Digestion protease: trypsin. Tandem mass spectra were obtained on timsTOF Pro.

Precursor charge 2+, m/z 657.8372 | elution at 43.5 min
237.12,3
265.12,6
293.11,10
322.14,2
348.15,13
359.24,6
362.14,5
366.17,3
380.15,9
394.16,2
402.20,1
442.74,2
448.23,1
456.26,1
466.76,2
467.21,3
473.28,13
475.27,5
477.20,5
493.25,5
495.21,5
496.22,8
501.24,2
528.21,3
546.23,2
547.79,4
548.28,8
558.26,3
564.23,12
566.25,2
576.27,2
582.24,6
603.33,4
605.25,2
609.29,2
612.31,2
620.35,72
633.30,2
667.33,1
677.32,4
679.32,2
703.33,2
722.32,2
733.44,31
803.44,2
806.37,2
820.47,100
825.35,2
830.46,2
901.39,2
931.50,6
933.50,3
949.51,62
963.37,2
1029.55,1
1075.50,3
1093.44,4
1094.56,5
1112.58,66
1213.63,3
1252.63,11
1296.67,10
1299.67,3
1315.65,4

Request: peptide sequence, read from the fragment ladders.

The neutral mass is 1313.660 Da for the 2+ precursor at m/z 657.8372.

y series from the C-terminal end, starting value H2O + H+ (19.018):
y 359.24: +340.22 = a gap, left open
y 473.28: +114.04 = N
y 620.35: +147.07 = F
y 733.44: +113.09 = L/I
y 820.47: +87.03 = S
y 949.51: +129.04 = E
y 1112.58: +163.07 = Y
y 1213.63: +101.05 = T
Taking the last y ion from MH+ leaves 101.04 = T

The b series goes from the N-terminus, and its starting value is a proton (1.007):
b 366.17: +365.16 = a gap, left open
b 495.21: +129.04 = E
b 582.24: +87.03 = S

These singly charged ions give only part of the sequence: TTYESLFN[340.22]. Leu and Ile weigh the same, so both are written L.

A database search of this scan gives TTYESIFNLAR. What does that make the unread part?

The gap of 340.22 is LAR, calculated 340.222.
Total: 1313.662 Da calculated, 1313.660 Da from the precursor.

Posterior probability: 0.99
Annotation: 237.12 = internal TY-CO | 265.12 = internal TY | 293.11 = internal YE | 348.15 = b3-H2O | 359.24 = y3 | 362.14 = internal YES-H2O | 366.17 = b3 | 380.15 = internal YES | 394.16 = internal TYE | 456.26 = y4-NH3 | 467.21 = a4 | 473.28 = y4 | 477.20 = b4-H2O | 495.21 = b4 | 547.79 = y9-H2O^2+ | 548.28 = y9-NH3^2+ | 564.23 = b5-H2O | 582.24 = b5 | 603.33 = y5-NH3 | 620.35 = y5 | 677.32 = b6-H2O | 733.44 = y6 | 803.44 = y7-NH3 | 820.47 = y7 | 931.50 = y8-H2O | 949.51 = y8 | 1094.56 = y9-H2O | 1112.58 = y9 | 1213.63 = y10